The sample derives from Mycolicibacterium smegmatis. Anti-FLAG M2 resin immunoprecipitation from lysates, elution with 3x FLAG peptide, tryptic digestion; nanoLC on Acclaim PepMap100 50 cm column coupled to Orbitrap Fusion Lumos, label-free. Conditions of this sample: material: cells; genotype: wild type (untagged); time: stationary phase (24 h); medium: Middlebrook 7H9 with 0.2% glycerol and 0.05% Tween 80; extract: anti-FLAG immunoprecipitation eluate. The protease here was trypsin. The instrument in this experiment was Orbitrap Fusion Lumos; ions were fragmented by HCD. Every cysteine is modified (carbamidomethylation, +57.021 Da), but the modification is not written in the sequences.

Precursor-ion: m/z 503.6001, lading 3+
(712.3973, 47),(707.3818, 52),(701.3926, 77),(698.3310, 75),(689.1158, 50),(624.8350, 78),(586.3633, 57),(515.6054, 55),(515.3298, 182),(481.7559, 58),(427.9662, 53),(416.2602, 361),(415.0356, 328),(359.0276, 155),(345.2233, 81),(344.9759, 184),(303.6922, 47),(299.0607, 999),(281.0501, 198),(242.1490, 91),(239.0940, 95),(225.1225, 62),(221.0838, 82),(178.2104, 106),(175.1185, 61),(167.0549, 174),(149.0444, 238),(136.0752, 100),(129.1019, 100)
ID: YKSGGPFADAVAAVR (confidence 0.90)
Modified residues: none
Calculated mass: 1507.7783 Da
Bonds covered: 6 of 14
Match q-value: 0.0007
Observed mass: 1507.778 Da
Assignments:
- 416.2602: y4
- 515.3298: y5
- 136.0752: immonium Y
- 242.1490: internal-AVA
- 345.2233: y3
- 701.3926: y7
- 175.1185: y1
- 586.3633: y6